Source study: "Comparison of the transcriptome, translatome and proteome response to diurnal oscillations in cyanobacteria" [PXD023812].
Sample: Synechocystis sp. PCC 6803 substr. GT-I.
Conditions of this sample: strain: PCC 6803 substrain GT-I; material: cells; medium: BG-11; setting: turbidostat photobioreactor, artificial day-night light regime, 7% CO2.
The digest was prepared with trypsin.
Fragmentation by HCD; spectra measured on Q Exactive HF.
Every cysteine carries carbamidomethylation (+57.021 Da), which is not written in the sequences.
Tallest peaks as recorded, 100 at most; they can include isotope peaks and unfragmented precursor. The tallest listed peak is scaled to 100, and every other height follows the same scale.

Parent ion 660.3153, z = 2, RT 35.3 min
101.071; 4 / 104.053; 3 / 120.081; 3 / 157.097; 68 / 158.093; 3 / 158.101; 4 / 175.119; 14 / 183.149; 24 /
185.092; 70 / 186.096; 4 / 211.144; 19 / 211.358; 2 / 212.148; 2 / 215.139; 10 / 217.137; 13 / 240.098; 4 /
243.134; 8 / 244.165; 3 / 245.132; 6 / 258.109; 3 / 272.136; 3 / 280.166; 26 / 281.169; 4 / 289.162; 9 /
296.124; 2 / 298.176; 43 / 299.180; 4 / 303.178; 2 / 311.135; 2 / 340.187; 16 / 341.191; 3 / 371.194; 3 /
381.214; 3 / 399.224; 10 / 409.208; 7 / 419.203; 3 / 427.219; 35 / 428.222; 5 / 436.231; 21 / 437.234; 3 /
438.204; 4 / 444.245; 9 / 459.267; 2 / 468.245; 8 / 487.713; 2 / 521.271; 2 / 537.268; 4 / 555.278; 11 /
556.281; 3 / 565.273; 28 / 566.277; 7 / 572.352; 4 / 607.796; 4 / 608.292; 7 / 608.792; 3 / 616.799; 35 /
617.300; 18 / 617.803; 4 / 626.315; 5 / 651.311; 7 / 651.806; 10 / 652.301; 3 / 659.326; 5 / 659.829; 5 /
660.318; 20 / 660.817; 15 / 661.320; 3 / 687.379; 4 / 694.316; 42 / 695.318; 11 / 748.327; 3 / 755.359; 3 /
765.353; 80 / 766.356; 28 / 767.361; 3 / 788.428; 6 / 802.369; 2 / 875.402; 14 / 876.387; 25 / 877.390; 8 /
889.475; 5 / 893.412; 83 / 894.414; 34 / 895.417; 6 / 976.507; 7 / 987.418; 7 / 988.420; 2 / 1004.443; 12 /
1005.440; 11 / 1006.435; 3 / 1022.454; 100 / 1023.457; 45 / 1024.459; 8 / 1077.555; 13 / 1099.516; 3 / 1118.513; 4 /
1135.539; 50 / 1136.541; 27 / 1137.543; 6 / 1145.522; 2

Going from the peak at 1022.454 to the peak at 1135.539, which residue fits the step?
Measured gap 113.085 versus residue mass 113.084: a match to leucine or isoleucine (L/I).

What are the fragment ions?
175.119 [y1]; 289.162 [y2]; 436.231 [y3]; 565.273 [y4]; 694.316 [y5]; 765.353 [y6]; 893.412 [y7]; 1022.454 [y8]; 1135.539 [y9]; 616.799 [y10++]; 185.092 [b2]; 298.176 [b3]; 427.219 [b4]; 555.278 [b5]; 626.315 [b6]; 755.359 [b7]; 1145.522 [b10]; 158.093 [y1-NH3]; 272.136 [y2-NH3]; 419.203 [y3-NH3]; 748.327 [y6-NH3]; 875.402 [y7-H2O]; 876.387 [y7-NH3]; 438.204 [y7-H2O++]; 1004.443 [y8-H2O]; 1118.513 [y9-NH3]; 607.796 [y10-H2O++]; 280.166 [b3-H2O]; 409.208 [b4-H2O]; 537.268 [b5-H2O]; 157.097 [a2]; 399.224 [a4]; 651.311 [prec-H2O++]; 651.806 [prec-NH3++]; 660.318 [prec++]; 183.149 [PL-CO internal]; 211.144 [PL internal]; 215.139 [LE-CO internal]; 240.098 [EQ-H2O internal]; 243.134 [LE internal]; 258.109 [EQ internal]; 340.187 [PLE internal]; 371.194 [LEQ internal]; 468.245 [PLEQ internal]; 101.071 [imm(Q)]; 120.081 [imm(F)]; 158.101 [a2 13C]; 186.096 [b2 13C]; 212.148 [PL internal 13C]; 281.169 [b3-H2O 13C]; 299.180 [b3 13C]; 341.191 [PLE internal 13C]; 428.222 [b4 13C]; 437.234 [y3 13C]; 556.281 [b5 13C]; 566.277 [y4 13C]; 617.300 [y10++ 13C]; 617.803 [y10++ 13C2]; 660.817 [prec++ 13C]; 661.320 [prec++ 13C2]; 695.318 [y5 13C]; 766.356 [y6 13C]; 767.361 [y6 13C2]; 877.390 [y7-NH3 13C]; 894.414 [y7 13C]; 895.417 [y7 13C2]; 1005.440 [y8-H2O 13C]; 1006.435 [y8-H2O 13C2]; 1023.457 [y8 13C]; 1024.459 [y8 13C2]; 1136.541 [y9 13C]; 1137.543 [y9 13C2]

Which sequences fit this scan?
1. SPLEQAEEFNR, 0.99

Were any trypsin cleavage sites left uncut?
No.